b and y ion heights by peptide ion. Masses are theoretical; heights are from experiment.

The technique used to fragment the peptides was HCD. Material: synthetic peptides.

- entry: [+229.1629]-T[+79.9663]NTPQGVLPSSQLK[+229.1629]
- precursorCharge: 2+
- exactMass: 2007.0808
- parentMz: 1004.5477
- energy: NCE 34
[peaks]
(376.276, 4499) <y1>
(411.184, 1800) <b1>
(489.360, 1800) <y2>
(501.313, 200) <y7²⁺>
(525.227, 600) <b2>
(617.418, 800) <y3>
(626.275, 1100) <b3>
(691.914, 500) <y11²⁺>
(704.450, 1100) <y4>
(742.438, 100) <y12²⁺>
(791.482, 500) <y5>
(851.386, 300) <b5>
(888.535, 9999) <y6>
(908.408, 300) <b6>
(1001.619, 3200) <y7>
(1007.476, 800) <b7>
(1100.688, 500) <y8>
(1120.560, 700) <b8>
(1157.709, 1500) <y9>
(1285.768, 300) <y10>
(1382.820, 3401) <y11>
(1483.868, 400) <y12>
(1597.911, 500) <y13>
$$$$

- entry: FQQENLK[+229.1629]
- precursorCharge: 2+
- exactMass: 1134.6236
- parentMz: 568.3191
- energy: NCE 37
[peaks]
(276.134, 4199) <b2>
(376.276, 9999) <y1>
(404.193, 700) <b3>
(489.360, 3300) <y2>
(494.785, 400) <y6²⁺>
(533.235, 200) <b4>
(603.403, 5297) <y3>
(732.445, 4299) <y4>
(860.504, 4799) <y5>
$$$$

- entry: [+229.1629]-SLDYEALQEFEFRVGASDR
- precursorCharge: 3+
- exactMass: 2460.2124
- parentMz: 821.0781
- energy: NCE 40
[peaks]
(175.119, 9999) <y1>
(290.146, 400) <y2>
(317.202, 2800) <b1>
(377.178, 600) <y3>
(380.707, 200) <y7²⁺>
(430.286, 1400) <b2>
(448.215, 400) <y4>
(454.241, 2500) <y8²⁺>
(505.237, 2500) <y5>
(518.762, 200) <y9²⁺>
(545.313, 8598) <b3>
(592.296, 1400) <y10²⁺>
(604.305, 2600) <y6>
(656.818, 200) <y11²⁺>
(708.377, 3798) <b4>
(720.847, 200) <y12²⁺>
(777.389, 400) <y13²⁺>
(812.908, 1400) <y14²⁺>
(837.419, 7699) <b5>
(877.429, 400) <y15²⁺>
(907.474, 500) <y8>
(908.456, 6899) <b6>
(929.465, 200) <b13²⁺>
(958.961, 2600) <y16²⁺>
(1016.474, 500) <y17²⁺>
(1021.540, 2199) <b7>
(1073.016, 400) <y18²⁺>
(1144.058, 1100) <b18²⁺>
(1149.599, 800) <b8>
(1278.641, 900) <b9>
(1554.753, 200) <b11>
$$$$

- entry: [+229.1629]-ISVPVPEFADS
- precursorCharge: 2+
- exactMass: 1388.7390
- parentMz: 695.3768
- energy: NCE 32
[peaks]
(221.077, 400) <y2>
(343.254, 400) <b1>
(430.286, 700) <b2>
(439.182, 300) <y4>
(529.355, 3701) <b3>
(626.407, 1000) <b4>
(665.278, 1500) <y6>
(725.476, 9999) <b5>
(951.571, 2900) <b7>
(1098.640, 400) <b8>
(1169.677, 200) <b9>
$$$$